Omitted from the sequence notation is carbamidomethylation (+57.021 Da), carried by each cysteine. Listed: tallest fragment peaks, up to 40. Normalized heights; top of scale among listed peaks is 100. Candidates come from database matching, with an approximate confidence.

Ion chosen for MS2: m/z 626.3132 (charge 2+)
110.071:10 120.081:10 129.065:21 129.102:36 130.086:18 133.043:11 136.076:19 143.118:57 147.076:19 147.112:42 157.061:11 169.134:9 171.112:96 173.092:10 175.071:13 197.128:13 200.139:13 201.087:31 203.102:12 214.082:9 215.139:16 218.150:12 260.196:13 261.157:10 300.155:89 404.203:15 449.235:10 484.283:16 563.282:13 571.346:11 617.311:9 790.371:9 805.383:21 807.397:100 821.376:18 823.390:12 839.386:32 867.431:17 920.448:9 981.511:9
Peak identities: GA internal at 129.065 | y1-18 at 129.102 | y1-17 at 130.086 | imm(Y) at 136.076 | a2 at 143.118 | y1 at 147.112 | b2 at 171.112 | y2-18 at 200.139 | y2 at 218.150 | b3 at 300.155 | precursor-18^2+ at 617.311 | y8-18 at 821.376 | y8 at 839.386
Best candidate: LGELQSAYDGAK
How sure: high
Calculated mass: 1250.6143 Da; Explained intensity: 51%; Protein: Unconventional myosin-XVIIIb (MYO18B, Q8IUG5); Organism: Homo sapiens; Measured neutral mass: 1250.612 Da; Order not shown by the fragments: L1-G2, Q5-G10

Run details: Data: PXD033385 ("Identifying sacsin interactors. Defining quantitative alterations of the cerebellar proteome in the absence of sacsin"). Organisms in this study: Homo sapiens and Mus musculus. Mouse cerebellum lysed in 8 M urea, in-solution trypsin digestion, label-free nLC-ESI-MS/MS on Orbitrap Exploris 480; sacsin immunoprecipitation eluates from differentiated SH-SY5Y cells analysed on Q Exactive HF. Sample conditions: strain: C57BL/6; material: cerebellum; genotype: Sacs knockout; extract: whole tissue lysate (8 M urea); method: Orbitrap Exploris 480. The digesting enzyme was trypsin. The experiment used HCD for fragmentation.